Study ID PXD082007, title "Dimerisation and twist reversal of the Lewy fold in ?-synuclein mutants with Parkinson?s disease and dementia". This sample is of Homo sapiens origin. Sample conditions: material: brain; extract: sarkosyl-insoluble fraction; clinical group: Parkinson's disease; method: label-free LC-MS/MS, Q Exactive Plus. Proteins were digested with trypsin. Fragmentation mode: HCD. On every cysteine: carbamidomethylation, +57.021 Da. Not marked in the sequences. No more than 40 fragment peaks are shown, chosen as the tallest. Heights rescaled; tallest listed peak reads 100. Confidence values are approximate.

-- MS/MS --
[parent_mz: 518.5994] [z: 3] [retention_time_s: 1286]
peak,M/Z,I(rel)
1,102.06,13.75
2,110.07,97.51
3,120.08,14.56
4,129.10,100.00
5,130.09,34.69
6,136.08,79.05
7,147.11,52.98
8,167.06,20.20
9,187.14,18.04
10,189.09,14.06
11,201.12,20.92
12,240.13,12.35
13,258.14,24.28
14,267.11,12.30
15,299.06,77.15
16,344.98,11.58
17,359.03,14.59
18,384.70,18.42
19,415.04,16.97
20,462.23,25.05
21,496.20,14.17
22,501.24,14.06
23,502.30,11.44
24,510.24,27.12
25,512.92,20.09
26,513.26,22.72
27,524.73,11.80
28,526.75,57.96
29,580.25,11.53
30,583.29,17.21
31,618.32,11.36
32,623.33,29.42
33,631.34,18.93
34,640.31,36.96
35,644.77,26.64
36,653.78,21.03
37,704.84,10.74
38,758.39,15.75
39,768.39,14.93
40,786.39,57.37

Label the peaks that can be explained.
y1-H2O 129.10, immonium H 110.07, immonium Y 136.08, b8++ 526.75, b6 786.39, y1 147.11, b10++ 640.31, y1-NH3 130.09, b5 623.33, b4 510.24, b7++ 462.23, y2-NH3 258.14, prec-NH3+++ M+1 513.26, prec-NH3+++ 512.92, y5 631.34, y6++ 384.70, b9++ 583.29, a6 758.39, y6 768.39, immonium E 102.06, int(HE) 267.11, y4 502.30

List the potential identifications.
RHSELYHELNQK [high, 99%]

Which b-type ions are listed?
b4, b5, b6, b7, b8, b9 and b10.

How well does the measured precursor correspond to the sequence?
From the calculated m/z, 518.5988, an error of +1.1 ppm follows.